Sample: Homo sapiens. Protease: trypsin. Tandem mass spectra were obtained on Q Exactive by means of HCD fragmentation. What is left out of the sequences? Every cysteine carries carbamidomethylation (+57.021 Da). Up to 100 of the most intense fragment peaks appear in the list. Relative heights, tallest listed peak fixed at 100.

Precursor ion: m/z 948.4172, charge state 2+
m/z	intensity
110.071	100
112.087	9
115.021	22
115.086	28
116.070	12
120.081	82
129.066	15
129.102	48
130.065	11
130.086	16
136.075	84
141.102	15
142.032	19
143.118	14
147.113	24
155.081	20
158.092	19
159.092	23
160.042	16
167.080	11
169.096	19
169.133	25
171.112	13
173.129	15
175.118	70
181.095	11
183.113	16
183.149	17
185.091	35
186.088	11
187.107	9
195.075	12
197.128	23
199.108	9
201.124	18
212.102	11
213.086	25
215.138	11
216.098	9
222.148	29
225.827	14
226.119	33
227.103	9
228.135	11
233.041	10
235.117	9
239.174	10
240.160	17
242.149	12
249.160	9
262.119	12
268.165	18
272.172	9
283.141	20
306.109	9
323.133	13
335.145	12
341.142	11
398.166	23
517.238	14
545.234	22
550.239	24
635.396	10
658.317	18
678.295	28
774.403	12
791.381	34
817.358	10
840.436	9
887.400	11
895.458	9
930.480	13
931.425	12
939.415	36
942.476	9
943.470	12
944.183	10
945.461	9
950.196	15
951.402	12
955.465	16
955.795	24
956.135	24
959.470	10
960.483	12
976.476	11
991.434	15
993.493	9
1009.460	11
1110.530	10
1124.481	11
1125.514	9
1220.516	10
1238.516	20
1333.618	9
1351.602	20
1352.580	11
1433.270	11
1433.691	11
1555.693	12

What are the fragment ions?
112.087  Imm-R-NH3
120.081  Imm-F
158.092  y(1)-NH3
159.092  Imm-W
175.118  y(1)
185.091  a(2)
195.075  b(2)-H2O
213.086  b(2)
283.141  PQG internal
323.133  b(3)-H2O
335.145  y(2)
341.142  b(3)
398.166  b(4)
517.238  a(5)
545.234  b(5)
550.239  y(4)
658.317  b(6)
678.295  y(5)
791.381  y(6)
939.415  precursor-H2O^2+
991.434  y(7)-H2O
1009.460  y(7)
1124.481  y(8)
1220.516  y(9)-H2O
1238.516  y(9)
1351.602  y(10)
1555.693  y(12)

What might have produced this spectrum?
  DPQGFINDW[Dioxidation]LQSQCR [0.90]